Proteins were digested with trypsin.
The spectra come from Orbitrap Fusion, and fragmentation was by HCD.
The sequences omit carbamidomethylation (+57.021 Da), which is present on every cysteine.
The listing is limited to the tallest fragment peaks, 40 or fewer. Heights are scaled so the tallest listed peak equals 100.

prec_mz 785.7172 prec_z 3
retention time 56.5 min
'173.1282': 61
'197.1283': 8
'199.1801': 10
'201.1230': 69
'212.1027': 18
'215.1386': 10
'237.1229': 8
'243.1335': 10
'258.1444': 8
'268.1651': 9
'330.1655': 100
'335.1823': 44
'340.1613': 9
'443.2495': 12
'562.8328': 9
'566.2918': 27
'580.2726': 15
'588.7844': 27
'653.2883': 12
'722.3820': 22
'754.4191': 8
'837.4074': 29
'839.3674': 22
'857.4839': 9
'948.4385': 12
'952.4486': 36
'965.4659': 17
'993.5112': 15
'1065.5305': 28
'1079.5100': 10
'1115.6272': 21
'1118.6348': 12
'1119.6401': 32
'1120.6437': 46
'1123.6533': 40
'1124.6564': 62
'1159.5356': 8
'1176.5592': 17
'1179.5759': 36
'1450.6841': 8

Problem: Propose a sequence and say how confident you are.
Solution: DGTEIHWIINPNQDGVYQQK, 99%

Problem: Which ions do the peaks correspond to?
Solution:
952.45,b8
1179.58,b10
837.41,y7
1065.53,b9
588.78,y10^2+
566.29,y4
839.37,b7
722.38,y6
965.47,y8
1176.56,y10
580.27,y10-NH3^2+
948.44,y8-NH3
653.29,b6
1079.51,y9
340.16,internal PNQ
1159.54,y10-NH3
258.14,y2-NH3

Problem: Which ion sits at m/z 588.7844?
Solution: The signal at m/z 588.7844 is annotated y10^2+: the last 10 residues (PNQDGVYQQK), charge 2+.